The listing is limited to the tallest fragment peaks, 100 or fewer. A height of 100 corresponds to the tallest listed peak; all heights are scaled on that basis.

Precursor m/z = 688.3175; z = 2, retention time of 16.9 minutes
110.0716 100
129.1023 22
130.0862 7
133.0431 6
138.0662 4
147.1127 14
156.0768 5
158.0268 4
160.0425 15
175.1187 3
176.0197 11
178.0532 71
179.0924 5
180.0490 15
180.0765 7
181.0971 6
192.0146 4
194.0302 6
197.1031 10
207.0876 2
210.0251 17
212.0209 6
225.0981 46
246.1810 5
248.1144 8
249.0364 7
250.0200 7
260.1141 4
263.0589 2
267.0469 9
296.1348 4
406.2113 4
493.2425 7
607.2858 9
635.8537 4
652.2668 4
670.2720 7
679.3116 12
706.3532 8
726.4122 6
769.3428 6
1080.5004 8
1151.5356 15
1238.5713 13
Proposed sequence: HSAGTTDVNSC[Carbamidomethyl]VK, 0.99
Mods: carbamidomethylation on C11
Formula: C54H90N18O22S
Calculated monoisotopic mass: 1374.6198 Da
Mass error: +0.5 ppm
Share of listed intensity explained: 58%
Bonds covered: 9 of 12
Peak identities:
147.1127 y1
246.1810 y2
406.2113 y3
493.2425 y4
607.2858 y5
706.3532 y6
1080.5004 y10
1151.5356 y11
1238.5713 y12
225.0981 b2
296.1348 b3
670.2720 b7
769.3428 b8
129.1023 y1-H2O
130.0862 y1-NH3
207.0876 b2-H2O
652.2668 b7-H2O
197.1031 a2
679.3116 parent-H2O++
110.0716 Imm-H
133.0431 Imm-C(cam)

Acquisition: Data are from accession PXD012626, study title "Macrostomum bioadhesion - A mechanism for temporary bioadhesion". The sample was taken from Macrostomum lignano. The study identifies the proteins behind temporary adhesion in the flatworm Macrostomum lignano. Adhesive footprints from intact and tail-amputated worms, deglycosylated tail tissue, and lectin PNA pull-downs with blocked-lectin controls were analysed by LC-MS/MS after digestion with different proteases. The sample: strain: DV1; material: adhesive footprints. Protease for the digest: trypsin. Instrument: Q Exactive; fragmentation: HCD.